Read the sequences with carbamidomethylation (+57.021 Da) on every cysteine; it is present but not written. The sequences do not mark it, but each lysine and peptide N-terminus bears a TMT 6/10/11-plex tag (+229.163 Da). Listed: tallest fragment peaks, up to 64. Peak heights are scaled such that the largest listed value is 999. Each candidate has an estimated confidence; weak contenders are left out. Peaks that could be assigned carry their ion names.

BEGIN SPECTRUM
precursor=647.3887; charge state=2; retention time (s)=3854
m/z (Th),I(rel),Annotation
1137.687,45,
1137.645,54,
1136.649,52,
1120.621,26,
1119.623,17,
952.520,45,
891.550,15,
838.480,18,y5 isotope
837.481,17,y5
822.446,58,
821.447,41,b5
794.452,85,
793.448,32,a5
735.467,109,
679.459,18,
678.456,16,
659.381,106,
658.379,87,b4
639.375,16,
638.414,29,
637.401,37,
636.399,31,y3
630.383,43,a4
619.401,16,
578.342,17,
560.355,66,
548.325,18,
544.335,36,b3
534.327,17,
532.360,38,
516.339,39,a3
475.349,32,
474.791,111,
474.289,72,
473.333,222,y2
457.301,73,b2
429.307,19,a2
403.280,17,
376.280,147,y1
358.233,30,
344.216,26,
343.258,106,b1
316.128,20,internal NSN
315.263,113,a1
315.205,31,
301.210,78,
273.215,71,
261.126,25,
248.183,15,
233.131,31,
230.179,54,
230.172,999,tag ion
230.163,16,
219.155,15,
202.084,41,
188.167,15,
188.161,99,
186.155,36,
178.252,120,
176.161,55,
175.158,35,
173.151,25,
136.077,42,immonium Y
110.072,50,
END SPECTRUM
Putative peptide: INSNYPK (0.98)
PTMs: only the fixed ones | Chemical formula: C53[13C]8H98N12[15N]2O16 | Theoretical neutral mass: 1292.7494 Da | Cleavages seen: 6 of 6 | Protein: Sigma54 specific transcriptional regulator, Fis family (Dhaf_4608, B8FXK8) | Residues: 471-477 | Organism: Desulfitobacterium hafniense | Precursor neutral mass: 1292.763 Da | Order not fixed by the main ion series: none

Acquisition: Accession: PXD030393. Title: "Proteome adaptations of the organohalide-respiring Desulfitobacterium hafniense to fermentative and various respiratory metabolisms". Sample origin: Desulfitobacterium hafniense DCB-2. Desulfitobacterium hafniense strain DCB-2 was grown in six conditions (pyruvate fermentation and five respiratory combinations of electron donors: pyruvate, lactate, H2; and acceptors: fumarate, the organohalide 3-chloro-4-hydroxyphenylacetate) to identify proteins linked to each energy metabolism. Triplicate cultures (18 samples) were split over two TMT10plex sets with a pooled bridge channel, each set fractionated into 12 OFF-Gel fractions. Proteins were cut into peptides with trypsin. Acquired on Orbitrap Fusion Lumos with HCD.